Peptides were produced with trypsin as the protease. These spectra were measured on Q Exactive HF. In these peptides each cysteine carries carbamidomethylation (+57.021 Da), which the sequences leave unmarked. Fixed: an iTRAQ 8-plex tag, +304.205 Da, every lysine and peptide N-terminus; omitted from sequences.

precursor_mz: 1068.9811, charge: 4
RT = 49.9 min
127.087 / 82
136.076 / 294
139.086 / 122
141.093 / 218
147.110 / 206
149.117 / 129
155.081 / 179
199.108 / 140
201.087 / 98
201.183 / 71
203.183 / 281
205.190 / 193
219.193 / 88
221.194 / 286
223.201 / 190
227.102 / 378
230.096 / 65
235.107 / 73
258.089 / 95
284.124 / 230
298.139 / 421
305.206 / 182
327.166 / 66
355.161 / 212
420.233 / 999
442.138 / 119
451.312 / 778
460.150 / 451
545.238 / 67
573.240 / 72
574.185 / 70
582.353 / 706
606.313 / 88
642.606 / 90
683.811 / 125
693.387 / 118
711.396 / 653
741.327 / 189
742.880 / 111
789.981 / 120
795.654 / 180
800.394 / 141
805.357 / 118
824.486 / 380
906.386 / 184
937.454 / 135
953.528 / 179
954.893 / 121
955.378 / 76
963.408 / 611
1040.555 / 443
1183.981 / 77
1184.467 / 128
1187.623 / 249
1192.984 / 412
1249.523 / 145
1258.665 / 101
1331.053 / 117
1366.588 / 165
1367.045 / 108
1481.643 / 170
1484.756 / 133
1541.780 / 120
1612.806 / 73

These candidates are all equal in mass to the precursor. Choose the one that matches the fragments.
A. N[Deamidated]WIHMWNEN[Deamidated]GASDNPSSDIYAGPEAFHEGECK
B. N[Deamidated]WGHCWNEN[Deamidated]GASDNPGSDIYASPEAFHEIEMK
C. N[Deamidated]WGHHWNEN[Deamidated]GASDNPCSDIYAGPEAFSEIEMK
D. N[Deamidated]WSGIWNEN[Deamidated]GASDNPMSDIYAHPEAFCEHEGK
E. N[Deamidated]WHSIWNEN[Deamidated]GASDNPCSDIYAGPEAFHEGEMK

C; N[Deamidated]WGHHWNEN[Deamidated]GASDNPCSDIYAGPEAFSEIEMK.

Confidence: high
Identified fragments: 451.312: y1, 582.353: y2, 711.396: y3, 824.486: y4, 953.528: y5, 1040.555: y6, 1187.623: y7, 1258.665: y8, 1484.756: y10, 742.880: y10++, 1541.780: y11, 1612.806: y12, 420.233: b1, 606.313: b2, 800.394: b4, 937.454: b5, 683.811: b8++, 1481.643: b9, 741.327: b9++, 805.357: b11++, 906.386: b13++, 963.408: b14++, 642.606: b14+++, 1192.984: b18++, 795.654: b18+++, 1249.523: b19++, 1331.053: b20++, 1366.588: b21++, 693.387: y3-H2O, 954.893: b14-NH3++, 1183.981: b18-H2O++, 1184.467: b18-NH3++, 127.087: int(GP-CO), 155.081: int(GP), 199.108: int(PE-CO), 201.087: int(EA), 227.102: int(PE), 230.096: int(PC-CO), 235.107: int(YA), 258.089: int(PC), 284.124: int(GPE), 298.139: int(PEA), 355.161: int(AGPE), 460.150: int(PCSD), 136.076: immonium Y